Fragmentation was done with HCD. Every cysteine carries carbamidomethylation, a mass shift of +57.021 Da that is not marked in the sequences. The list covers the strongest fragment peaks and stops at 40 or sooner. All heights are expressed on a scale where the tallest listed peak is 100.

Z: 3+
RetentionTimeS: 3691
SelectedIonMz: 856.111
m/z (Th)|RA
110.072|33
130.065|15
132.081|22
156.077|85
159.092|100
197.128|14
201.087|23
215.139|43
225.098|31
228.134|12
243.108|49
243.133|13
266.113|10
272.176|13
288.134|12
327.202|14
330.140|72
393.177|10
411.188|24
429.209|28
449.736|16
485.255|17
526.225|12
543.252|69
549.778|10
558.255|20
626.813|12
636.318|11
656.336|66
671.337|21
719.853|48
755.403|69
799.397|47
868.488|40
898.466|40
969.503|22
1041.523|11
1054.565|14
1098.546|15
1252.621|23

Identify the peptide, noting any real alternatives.
ELPPSEFLQVAEATWLVLNVSSH [secure, 99%]

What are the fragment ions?
156.077 is y1 | 243.108 is y2 | 330.140 is y3 | 429.209 is y4 | 543.252 is y5 | 656.336 is y6 | 755.403 is y7 | 868.488 is y8 | 1054.565 is y9 | 243.133 is b2 | 1041.523 is b9 | 225.098 is y2-H2O | 526.225 is y5-NH3 | 215.139 is a2 | 201.087 is internal AE | 228.134 is internal QV | 288.134 is internal TW | 327.202 is internal VLN | 411.188 is internal PPSE | 558.255 is internal PPSEF | 671.337 is internal PPSEFL | 110.072 is Imm-H | 159.092 is Imm-W

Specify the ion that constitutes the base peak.
The annotation at m/z 159.092 is Imm-W, which stands for the immonium ion of tryptophan.

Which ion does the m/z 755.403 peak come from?
m/z 755.403 is labelled y7, which refers to the last 7 residues (VLNVSSH), charge 1+.

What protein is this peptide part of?
Cytosolic arginine sensor for mTORC1 subunit 1 (CASTOR1, Q8WTX7), residues 62 to 84.